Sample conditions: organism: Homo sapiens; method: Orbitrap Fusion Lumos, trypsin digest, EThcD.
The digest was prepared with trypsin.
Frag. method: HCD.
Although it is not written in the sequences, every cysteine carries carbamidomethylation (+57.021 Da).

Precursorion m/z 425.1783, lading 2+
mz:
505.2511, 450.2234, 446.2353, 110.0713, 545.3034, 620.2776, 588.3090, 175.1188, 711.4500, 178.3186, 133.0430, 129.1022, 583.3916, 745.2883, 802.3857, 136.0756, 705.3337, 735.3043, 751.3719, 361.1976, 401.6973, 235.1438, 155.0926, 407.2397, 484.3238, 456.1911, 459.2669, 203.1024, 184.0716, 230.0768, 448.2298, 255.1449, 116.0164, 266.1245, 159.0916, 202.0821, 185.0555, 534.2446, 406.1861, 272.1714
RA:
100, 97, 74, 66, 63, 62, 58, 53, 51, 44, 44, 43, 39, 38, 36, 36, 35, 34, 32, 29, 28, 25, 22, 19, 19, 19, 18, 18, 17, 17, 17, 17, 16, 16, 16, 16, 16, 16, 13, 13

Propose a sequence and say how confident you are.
{"NDDGSWR": "99%"}

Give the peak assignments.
[(505.25, "y4"), (620.28, "y5"), (175.12, "y1"), (735.30, "y6"), (361.20, "y2"), (230.08, "b2"), (448.23, "y3"), (159.09, "immonium W"), (202.08, "a2")]